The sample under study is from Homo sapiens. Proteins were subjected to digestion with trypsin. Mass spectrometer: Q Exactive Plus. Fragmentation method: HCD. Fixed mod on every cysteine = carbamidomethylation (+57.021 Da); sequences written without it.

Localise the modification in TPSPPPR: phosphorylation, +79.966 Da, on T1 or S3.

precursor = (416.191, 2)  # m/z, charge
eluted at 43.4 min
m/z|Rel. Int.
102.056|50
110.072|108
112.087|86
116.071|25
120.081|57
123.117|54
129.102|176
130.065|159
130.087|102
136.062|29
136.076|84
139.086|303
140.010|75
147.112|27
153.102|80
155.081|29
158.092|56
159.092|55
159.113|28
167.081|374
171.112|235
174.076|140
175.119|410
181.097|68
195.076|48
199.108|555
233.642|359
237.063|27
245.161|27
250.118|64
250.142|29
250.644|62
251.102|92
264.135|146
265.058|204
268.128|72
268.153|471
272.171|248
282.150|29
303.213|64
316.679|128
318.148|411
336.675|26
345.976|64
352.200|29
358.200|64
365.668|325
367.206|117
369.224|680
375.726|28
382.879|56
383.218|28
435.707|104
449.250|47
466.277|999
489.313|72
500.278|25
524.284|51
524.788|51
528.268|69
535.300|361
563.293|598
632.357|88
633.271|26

S3 carries the modification: TPS[Phospho]PPPR. Agreement with b2 at 199.108, y6 2+ at 365.668 and y5 at 633.271 is found for S3 but not for T1.

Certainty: 0.99
Peak annotations: 466.277 = y4, 369.224 = y3, 199.108 = b2, 268.153 = y5-H3PO4 2+, 175.119 = y1, 535.300 = y5-H3PO4, 233.642 = y4 2+, 365.668 = y6 2+, 272.171 = y2, 171.112 = a2, 265.058 = internal PS[Phospho], 316.679 = y6-H3PO4 2+, 367.206 = parent-H3PO4 2+, 632.357 = y6-H3PO4, 112.087 = imm(R-NH3), 268.128 = b3-H3PO4, 181.097 = b2-H2O, 158.092 = y1-NH3, 449.250 = y4-NH3, 352.200 = y3-NH3, 237.063 = internal PS[Phospho]-CO, 633.271 = y5